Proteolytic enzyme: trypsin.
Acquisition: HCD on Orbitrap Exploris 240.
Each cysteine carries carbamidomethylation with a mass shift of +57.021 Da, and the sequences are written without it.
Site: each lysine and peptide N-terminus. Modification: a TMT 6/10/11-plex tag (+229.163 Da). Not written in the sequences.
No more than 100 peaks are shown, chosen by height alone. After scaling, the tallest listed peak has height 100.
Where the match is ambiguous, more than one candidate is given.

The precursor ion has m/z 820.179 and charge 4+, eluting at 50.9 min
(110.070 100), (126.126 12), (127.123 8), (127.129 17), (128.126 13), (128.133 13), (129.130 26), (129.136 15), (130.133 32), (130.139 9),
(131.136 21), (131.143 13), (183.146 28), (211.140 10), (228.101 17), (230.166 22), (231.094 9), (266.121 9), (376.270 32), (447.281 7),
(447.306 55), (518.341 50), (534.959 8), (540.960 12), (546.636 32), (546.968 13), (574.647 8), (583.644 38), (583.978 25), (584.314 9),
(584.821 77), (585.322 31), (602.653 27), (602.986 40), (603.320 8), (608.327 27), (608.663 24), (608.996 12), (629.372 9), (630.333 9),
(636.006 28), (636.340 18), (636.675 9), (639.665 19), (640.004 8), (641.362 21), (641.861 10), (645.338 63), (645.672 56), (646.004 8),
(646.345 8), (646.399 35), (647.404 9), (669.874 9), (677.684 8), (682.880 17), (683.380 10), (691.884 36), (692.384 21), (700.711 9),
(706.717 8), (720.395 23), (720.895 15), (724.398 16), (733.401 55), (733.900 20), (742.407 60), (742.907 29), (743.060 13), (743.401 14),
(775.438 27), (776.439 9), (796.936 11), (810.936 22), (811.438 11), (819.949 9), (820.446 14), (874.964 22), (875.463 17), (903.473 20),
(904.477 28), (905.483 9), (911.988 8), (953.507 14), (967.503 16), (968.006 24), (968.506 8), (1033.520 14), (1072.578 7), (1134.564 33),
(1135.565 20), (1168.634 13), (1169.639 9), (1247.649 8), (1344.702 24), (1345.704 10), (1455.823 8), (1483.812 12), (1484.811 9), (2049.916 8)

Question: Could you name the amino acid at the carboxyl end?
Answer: Lysine, i.e. K.

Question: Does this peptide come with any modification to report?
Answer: No, there is none to report.

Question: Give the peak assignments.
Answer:
376.27: y1
447.31: y2
518.34: y3
646.40: y4
775.44: y5
904.48: y6
1033.52: y7
1134.56: y8
1247.65: y9
1344.70: y10
1168.63: b8
584.82: b8 2+
641.36: b9 2+
691.88: b10 2+
1483.81: b11
742.41: b11 2+
810.94: b12 2+
540.96: b12 3+
874.96: b13 2+
583.64: b13 3+
903.47: b14 2+
602.65: b14 3+
967.50: b15 2+
645.34: b15 3+
677.68: b16 3+
1072.58: b17 2+
629.37: y4-NH3
682.88: b10-H2O 2+
733.40: b11-H2O 2+
1455.82: a11
183.15: int(PI-CO)
211.14: int(PI)
231.09: int(TE)
266.12: int(HQ)
110.07: imm(H)
230.17: whole tag
126.13: reporter ion
127.12: reporter ion
127.13: reporter ion
128.13: reporter ion
128.13: reporter ion
129.13: reporter ion
129.14: reporter ion
130.13: reporter ion
130.14: reporter ion
131.14: reporter ion
131.14: reporter ion
583.98: b13 3+ iso1
584.31: b13 3+ iso2
585.32: b8 2+ iso1
602.99: b14 3+ iso1
603.32: b14 3+ iso2
641.86: b9 2+ iso1
645.67: b15 3+ iso1
646.00: b15 3+ iso2
647.40: y4 iso1
683.38: b10-H2O 2+ iso1
692.38: b10 2+ iso1
733.90: b11-H2O 2+ iso1
742.91: b11 2+ iso1
776.44: y5 iso1
811.44: b12 2+ iso1
875.46: b13 2+ iso1
905.48: y6 iso1
968.01: b15 2+ iso1
968.51: b15 2+ iso2
1135.57: y8 iso1
1169.64: b8 iso1
1345.70: y10 iso1
1484.81: b11 iso1

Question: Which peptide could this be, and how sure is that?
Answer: VTRPQELDLTTHQGQPITEEEQAAK
Reliability: 99%

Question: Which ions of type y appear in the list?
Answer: y1, y2, y3, y4, y5, y6, y7, y8, y9 and y10.

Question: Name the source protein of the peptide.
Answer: Ras association (RalGDS/AF-6) and pleckstrin homology domains 1 (Raph1, F2Z3U3), residues 227 to 251.